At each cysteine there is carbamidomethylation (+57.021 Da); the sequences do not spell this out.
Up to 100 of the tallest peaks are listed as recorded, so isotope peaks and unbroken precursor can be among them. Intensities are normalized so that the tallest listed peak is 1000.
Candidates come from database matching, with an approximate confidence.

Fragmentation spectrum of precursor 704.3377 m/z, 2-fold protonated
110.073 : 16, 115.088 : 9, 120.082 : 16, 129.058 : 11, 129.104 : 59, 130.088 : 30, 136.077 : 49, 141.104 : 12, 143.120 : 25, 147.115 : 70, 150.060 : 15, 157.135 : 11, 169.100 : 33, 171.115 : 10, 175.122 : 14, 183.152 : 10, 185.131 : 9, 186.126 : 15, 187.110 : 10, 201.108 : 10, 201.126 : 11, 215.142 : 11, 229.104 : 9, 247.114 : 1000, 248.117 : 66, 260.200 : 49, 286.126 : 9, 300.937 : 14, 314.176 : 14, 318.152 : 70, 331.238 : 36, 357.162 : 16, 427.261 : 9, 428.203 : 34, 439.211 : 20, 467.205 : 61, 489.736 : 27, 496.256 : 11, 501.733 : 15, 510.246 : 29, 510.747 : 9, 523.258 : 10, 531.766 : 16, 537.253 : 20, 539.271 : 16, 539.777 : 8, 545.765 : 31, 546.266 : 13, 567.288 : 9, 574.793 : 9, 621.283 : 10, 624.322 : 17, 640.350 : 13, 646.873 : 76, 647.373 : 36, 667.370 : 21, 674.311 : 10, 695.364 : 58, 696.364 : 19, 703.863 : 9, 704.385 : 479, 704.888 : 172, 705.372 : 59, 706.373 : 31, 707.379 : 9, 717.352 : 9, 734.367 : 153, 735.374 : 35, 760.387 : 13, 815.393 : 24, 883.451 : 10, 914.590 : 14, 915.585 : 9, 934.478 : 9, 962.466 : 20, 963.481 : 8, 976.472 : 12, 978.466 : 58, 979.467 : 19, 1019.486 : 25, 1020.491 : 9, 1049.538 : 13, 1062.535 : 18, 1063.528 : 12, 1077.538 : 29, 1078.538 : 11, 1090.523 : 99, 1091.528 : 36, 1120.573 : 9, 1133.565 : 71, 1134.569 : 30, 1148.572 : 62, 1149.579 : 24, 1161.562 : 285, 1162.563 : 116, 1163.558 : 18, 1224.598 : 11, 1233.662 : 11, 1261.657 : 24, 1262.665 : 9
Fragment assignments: 110.073 immonium H, 141.104 AP-CO internal, 143.120 GL-CO internal, 150.060 y1, 169.100 AP internal, 171.115 GL internal, 229.104 y2-H2O, 247.114 y2, 248.117 y2 M+1, 286.126 PMG internal, 318.152 y3, 357.162 PMGA internal, 428.203 PMGAA internal, 439.211 a5, 467.205 b5, 501.733 b11-NH3++, 510.246 b11++, 510.747 b11++ M+1, 537.253 b12-NH3++, 545.765 b12++, 546.266 b12++ M+1, 621.283 b7, 674.311 y7, 706.373 a8, 707.379 a8 M+1, 734.367 b8, 735.374 b8 M+1, 962.466 b10, 1019.486 b11, 1020.491 b11 M+1, 1062.535 a12, 1090.523 b12, 1091.528 b12 M+1, 1133.565 a13, 1134.569 a13 M+1, 1161.562 b13, 1162.563 b13 M+1, 1163.558 b13 M+2
Best candidate: ANSGHPGLPMGAAPM
Est. probability: 99%
Modifications: none | Formula: C59H94N18O18S2 | Error: +12.3 ppm | Intensity explained: 56% | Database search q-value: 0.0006 | Precursor neutral mass: 1406.661 Da

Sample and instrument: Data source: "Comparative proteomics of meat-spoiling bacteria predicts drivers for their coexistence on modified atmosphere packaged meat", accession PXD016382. The protease used was trypsin. Data were collected with HCD fragmentation on Q Exactive HF-X.